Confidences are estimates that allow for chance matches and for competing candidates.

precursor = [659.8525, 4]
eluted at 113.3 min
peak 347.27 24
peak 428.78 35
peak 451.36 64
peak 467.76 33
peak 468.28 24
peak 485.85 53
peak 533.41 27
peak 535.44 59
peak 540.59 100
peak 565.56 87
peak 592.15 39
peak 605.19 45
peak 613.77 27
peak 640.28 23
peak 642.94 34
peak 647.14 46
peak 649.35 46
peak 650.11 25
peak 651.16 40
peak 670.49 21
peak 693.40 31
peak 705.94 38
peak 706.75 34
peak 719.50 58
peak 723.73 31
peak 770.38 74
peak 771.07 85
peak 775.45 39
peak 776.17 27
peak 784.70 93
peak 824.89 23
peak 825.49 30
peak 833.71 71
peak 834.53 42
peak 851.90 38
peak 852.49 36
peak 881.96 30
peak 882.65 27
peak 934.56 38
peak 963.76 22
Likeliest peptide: (tmtpro)-EVWNTYELDLVNYQNK(tmtpro)
How sure: 0.99
Also possible: none
Share of listed intensity explained: 38%; Source protein: Cytoplasmic dynein 1 heavy chain 1 (Dync1h1, Q9JHU4); Protein positions: 1466-1481; Observed mass: 2635.381 Da
Fragment assignments: 451.36: y1+ | 565.56: y2+ | 693.40: y3+ | 347.27: y3++ | 649.35: y8++ | 705.94: y9++ | 770.38: y10++ | 851.90: y11++ | 533.41: b2+ | 719.50: b3+ | 934.56: b5+ | 670.49: b8++ | 784.70: b10++ | 963.76: b13-H2O++

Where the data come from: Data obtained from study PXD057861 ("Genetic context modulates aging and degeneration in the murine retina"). The sample material stems from Mus musculus. The sample: material: retina; mixed conditions: nine mouse strains at 4, 12 and 18 months, both sexes, plus pooled carrier channel. Digestion was done with trypsin. Instrument used: Orbitrap Eclipse. Fragmentation used: CID. Expect fragment mass errors of up to 0.5 m/z.